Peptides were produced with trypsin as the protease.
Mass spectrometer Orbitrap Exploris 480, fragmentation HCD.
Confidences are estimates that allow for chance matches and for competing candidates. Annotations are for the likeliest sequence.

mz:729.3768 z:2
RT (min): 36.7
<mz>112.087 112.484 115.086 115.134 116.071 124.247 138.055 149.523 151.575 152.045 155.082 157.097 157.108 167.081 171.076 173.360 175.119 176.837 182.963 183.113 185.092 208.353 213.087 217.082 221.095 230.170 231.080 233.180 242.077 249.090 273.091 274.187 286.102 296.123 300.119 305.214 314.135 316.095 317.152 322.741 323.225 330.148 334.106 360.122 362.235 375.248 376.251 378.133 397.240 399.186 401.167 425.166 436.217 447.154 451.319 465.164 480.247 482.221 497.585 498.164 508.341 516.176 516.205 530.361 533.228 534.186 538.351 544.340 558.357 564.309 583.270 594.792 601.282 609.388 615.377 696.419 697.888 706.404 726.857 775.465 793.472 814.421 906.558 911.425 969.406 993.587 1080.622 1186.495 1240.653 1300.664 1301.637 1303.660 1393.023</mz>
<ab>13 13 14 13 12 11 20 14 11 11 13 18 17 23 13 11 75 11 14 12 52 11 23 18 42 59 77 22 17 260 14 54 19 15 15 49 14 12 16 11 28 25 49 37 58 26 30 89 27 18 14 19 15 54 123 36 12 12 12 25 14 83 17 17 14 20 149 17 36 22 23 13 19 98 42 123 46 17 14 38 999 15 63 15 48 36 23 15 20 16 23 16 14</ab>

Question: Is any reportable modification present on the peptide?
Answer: Yes. Modification list: oxidation on M1 and a TMTpro tag on K11.

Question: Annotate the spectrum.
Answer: y1 at 451.319, y2 at 538.351, y3 at 609.388, y4 at 696.419, y5 at 793.472, y5^2 at 397.240, y6 at 906.558, y7 at 993.587, y8 at 1080.622, b2 at 249.090, b3 at 378.133, b4 at 465.164, y5-H2O at 775.465, b2-CH4SO at 185.092, b2-H2O at 231.080, b3-CH4SO at 314.135, b3-H2O at 360.122, b4-CH4SO at 401.167, b4-H2O at 447.154, b5-H2O at 534.186, b6-CH4SO at 601.282, a2 at 221.095, int ES at 217.082, whole tag at 305.214

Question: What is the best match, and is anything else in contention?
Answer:
- M[Oxidation]TESSLPSASK[TMTpro] (prob. 0.99)

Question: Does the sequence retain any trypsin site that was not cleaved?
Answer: No missed sites.